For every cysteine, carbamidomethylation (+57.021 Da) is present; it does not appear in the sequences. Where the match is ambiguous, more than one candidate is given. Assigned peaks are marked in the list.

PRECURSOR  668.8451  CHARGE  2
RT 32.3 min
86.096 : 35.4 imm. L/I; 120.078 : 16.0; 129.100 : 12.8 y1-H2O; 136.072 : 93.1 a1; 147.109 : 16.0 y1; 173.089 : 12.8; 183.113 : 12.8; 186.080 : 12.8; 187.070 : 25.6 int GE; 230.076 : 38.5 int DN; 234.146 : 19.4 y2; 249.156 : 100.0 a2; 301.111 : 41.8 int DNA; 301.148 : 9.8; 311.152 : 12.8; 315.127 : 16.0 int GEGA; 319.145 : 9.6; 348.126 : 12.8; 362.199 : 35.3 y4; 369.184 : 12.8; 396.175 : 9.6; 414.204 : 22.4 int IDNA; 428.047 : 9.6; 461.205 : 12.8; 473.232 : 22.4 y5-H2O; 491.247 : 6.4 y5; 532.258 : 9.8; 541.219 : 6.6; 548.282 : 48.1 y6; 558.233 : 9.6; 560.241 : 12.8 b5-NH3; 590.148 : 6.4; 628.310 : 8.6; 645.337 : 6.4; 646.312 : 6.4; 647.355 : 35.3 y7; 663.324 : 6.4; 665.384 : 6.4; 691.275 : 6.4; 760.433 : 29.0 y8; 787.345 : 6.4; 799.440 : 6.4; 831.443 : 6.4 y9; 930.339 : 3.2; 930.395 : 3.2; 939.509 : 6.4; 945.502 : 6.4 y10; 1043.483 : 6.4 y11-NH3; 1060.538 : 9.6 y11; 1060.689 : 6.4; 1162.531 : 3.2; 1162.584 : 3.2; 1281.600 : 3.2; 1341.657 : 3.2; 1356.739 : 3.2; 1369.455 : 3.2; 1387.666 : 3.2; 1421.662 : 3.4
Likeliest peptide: YIDNALVGEGASK (confident, 99%)
Formula: C58H93N15O21; Calculated mass: 1335.6670 Da; Precursor error: +6.4 ppm; Share of listed intensity explained: 70%; Cleavages seen: 10 of 12; Residues whose order the peaks leave open: Y1-I2, G10-A11

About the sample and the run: Proteins were proteolysed with trypsin.